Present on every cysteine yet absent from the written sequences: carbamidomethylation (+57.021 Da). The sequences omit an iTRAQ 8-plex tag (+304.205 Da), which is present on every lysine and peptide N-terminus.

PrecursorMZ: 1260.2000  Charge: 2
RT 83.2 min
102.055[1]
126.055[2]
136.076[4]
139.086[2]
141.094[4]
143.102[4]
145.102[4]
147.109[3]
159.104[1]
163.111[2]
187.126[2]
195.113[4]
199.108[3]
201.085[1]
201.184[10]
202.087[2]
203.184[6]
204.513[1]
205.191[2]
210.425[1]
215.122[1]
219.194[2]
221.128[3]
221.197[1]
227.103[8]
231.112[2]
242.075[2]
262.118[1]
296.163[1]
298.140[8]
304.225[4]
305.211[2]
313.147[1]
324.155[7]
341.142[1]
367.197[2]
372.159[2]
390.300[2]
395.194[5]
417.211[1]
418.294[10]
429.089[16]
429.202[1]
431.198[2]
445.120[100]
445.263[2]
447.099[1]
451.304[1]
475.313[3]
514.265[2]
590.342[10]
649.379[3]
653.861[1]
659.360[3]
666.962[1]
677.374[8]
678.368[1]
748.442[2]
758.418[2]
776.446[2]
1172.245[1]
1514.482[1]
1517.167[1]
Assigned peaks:
102.055  imm E
136.076  imm Y
305.211  intact tag
390.300  a1
418.294  b1
475.313  b2
590.342  b3
649.379  a4
659.360  b4-H2O
677.374  b4
678.368  b4 iso1
748.442  a5
758.418  b5-H2O
776.446  b5
Possible peptides:
* LGDSVYLPPEAFTFNIK | 90%
Theoretical neutral mass: 2518.3933 Da
Precursor error: -3.1 ppm
Intensity explained: 19%
Backbone bonds with an ion: 5 of 16
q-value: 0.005
Neutral mass: 2518.385 Da

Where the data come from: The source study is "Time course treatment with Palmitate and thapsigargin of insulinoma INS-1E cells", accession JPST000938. Organism of origin: Rattus rattus. Experimental condition: material: INS-1E insulinoma cells; strain: INS-1E. The protease used was trypsin. Instrument = LTQ Orbitrap Velos; fragmentation = HCD.